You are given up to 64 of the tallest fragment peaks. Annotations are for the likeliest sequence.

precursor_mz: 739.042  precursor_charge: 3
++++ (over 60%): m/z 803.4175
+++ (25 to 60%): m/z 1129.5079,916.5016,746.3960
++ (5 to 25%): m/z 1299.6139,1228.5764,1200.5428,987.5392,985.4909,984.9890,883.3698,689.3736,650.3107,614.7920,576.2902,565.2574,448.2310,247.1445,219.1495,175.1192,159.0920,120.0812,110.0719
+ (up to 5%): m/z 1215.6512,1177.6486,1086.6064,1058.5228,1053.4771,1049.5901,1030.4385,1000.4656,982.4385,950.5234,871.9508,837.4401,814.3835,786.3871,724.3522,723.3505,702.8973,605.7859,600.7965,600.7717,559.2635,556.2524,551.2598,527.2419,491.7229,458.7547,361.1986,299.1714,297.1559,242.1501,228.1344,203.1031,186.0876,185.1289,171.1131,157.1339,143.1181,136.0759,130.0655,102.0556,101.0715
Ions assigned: {"175.12": "y1", "361.20": "y2", "448.23": "y3", "576.29": "y4", "689.37": "y5", "746.40": "y6", "803.42": "y7", "916.50": "y8", "458.75": "y8^2", "987.54": "y9", "1086.61": "y10", "1215.65": "y11", "984.99": "y18^2", "1058.52": "y19^2", "247.14": "b2", "814.38": "b8", "1000.47": "b9", "1129.51": "b10", "565.26": "b10^2", "1228.58": "b11", "614.79": "b11^2", "1299.61": "b12", "650.31": "b12^2", "559.26": "y4-NH3", "786.39": "y7-NH3", "556.25": "b10-H2O^2", "605.79": "b11-H2O^2", "219.15": "a2", "143.12": "internal VA-CO", "157.13": "internal AL-CO", "171.11": "internal VA", "185.13": "internal AL", "186.09": "internal QG", "228.13": "internal LGG", "242.15": "internal LQ", "299.17": "internal GLQ", "101.07": "imm Q", "102.06": "imm E", "110.07": "imm H", "120.08": "imm F", "159.09": "imm W", "985.49": "y18^2 iso1"}
First choice: VFSQGSHAWEVALGGLQSWR
Confidence in the match: confident, 99%
PTMs: none
Measured neutral mass: 2214.104 Da
Order taken from the database: S3-A8

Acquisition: Species of origin: Homo sapiens. Recorded for this sample: strain: U2OS; material: cells; method: Q Exactive HF; fraction: F6. Digest: trypsin. For these spectra the fragmentation method was HCD.